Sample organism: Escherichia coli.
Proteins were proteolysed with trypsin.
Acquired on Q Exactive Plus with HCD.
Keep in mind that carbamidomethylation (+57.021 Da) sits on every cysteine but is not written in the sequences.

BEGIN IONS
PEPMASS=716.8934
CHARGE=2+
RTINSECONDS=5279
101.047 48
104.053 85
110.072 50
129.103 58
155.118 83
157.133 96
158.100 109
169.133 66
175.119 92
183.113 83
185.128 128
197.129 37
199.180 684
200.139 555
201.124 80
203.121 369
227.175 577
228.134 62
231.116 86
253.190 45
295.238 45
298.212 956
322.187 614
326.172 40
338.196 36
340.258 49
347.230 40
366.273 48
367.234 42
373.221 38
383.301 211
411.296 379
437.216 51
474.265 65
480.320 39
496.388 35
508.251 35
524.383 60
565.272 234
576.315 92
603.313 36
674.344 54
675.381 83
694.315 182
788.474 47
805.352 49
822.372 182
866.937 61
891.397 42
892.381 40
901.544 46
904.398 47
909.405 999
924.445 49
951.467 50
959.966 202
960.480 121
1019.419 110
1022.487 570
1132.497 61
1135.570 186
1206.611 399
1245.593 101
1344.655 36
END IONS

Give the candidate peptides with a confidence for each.
LIALLSQEGADFR
Match probability: 99%

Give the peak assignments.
{"internal-IA-CO": 157.13, "y1": 175.12, "internal-LS-H2O": 183.11, "internal-IA": 185.13, "a2": 199.18, "internal-LS": 201.12, "b2": 227.18, "b3": 298.21, "y2": 322.19, "a4": 383.30, "b4": 411.30, "y3": 437.22, "a5": 496.39, "y4": 508.25, "b5": 524.38, "y5": 565.27, "y6": 694.32, "y7-NH3": 805.35, "y7": 822.37, "y8-H2O": 891.40, "y8-NH3": 892.38, "y8": 909.41, "y9": 1022.49, "y10": 1135.57, "y11": 1206.61}

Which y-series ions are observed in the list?
y1, y2, y3, y4, y5, y6, y7, y8, y9, y10 and y11.

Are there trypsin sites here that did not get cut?
No missed cleavages.

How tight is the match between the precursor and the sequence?
The mass error is 0.0 ppm, as the calculated m/z is 716.8934.

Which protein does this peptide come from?
Multifunctional Ser/Thr-tRNA deacylase ProXp-y (proXp-y, P64484), residues 14 to 26.